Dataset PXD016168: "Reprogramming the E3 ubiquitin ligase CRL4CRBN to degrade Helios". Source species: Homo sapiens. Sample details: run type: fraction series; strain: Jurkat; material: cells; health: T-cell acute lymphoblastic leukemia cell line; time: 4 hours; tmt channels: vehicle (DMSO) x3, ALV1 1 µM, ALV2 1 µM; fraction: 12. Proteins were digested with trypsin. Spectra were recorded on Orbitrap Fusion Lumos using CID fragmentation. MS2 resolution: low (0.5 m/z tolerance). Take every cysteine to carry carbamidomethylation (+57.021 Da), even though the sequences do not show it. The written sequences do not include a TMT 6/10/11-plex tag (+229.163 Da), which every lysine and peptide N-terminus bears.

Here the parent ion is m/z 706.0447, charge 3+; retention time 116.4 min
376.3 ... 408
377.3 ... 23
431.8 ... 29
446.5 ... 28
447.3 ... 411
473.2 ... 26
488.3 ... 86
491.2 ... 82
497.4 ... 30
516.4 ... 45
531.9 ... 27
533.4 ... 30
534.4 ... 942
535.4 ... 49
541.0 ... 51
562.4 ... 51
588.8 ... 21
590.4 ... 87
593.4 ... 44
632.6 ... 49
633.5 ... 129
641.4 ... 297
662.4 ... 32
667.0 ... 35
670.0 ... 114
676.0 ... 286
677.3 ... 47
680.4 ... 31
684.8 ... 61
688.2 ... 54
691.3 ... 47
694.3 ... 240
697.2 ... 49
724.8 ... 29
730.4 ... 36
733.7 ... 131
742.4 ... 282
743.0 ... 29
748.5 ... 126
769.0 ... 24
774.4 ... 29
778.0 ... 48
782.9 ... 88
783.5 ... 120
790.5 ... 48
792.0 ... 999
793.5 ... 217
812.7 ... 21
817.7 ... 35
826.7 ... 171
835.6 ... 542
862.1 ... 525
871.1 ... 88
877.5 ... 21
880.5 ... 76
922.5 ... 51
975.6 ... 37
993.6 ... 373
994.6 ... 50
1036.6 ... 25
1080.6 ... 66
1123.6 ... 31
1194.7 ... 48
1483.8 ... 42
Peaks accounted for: {"376.3": "y1 +K", "447.3": "y2 +A", "534.4": "y3 +S", "633.5": "y4 +V", "748.5": "y5 +D", "835.6": "y6 +S", "922.5": "y7 +S", "1036.6": "y8 +N", "1123.6": "y9 +S", "562.4": "y9^2+", "593.4": "b3 +TDF", "680.4": "b4 +S", "793.5": "b5 +L", "880.5": "b6 +S", "993.6": "b7 +I", "1080.6": "b8 +S", "541.0": "b8^2+", "1194.7": "b9 +N", "641.4": "b10^2+ +S", "1483.8": "b12 +SD", "742.4": "b12^2+", "792.0": "b13^2+ +V", "871.1": "b15^2+ +SA", "516.4": "y3-H2O", "730.4": "y5-H2O", "975.6": "b7-H2O", "531.9": "b8-H2O^2+", "588.8": "b9-H2O^2+", "676.0": "b11-H2O^2+", "733.7": "b12-H2O^2+", "782.9": "b13-H2O^2+", "826.7": "b14-H2O^2+", "862.1": "b15-H2O^2+", "377.3": "y1 13C", "535.4": "y3 13C", "994.6": "b7 13C"}
Sequence: TDFSLSISNSSDVSAK
Assignment confidence: 0.99
Could also be: none found
Modifications: only the fixed ones; Molecular formula: C85[13C]8H152N20[15N]2O33; Calculated monoisotopic mass: 2115.1101 Da; Precursor mass error: +1.0 ppm; Backbone bonds with an ion: 13 of 15; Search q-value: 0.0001; Protein: Nucleolar protein 8 (NOL8, Q76FK4); Position in protein: 736-751; Protein's organism: Homo sapiens; Measured neutral mass: 2115.112 Da